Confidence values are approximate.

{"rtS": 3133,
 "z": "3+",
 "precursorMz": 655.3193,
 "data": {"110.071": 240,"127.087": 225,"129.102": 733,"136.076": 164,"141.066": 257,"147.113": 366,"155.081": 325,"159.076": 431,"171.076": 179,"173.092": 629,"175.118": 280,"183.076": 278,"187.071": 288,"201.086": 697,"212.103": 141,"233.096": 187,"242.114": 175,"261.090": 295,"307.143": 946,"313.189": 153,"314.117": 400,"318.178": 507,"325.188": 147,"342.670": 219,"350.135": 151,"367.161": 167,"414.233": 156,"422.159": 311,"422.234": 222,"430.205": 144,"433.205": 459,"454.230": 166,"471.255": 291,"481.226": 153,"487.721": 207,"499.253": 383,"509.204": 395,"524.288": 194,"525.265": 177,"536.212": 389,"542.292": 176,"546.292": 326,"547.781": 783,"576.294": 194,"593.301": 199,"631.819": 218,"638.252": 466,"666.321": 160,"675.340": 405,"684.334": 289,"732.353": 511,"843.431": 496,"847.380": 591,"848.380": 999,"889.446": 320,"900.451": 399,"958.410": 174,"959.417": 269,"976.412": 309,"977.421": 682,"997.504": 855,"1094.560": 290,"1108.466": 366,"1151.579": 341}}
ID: GEP[Oxidation]GATGVQGPPGPAGEEGKR
ID confidence: unlikely, 35%
Measured neutral mass: 1962.936 Da
Marked peaks: y10 (997.504) | y11^2+ (547.781) | y8 (843.431) | a2 (159.076) | y6 (675.340) | y9 (900.451) | y10^2+ (499.253) | y12 (1151.579) | y19^2+ (889.446) | y11 (1094.560) | b2 (187.071) | y1 (175.118) | y19^3+ (593.301) | y12^2+ (576.294) | int. P[Oxidation]GA (242.114)

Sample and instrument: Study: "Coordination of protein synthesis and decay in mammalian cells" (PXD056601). Organism of origin: Mus musculus. Peptides were generated by digestion with trypsin. Spectra were acquired by HCD fragmentation; the instrument was Orbitrap Exploris 480.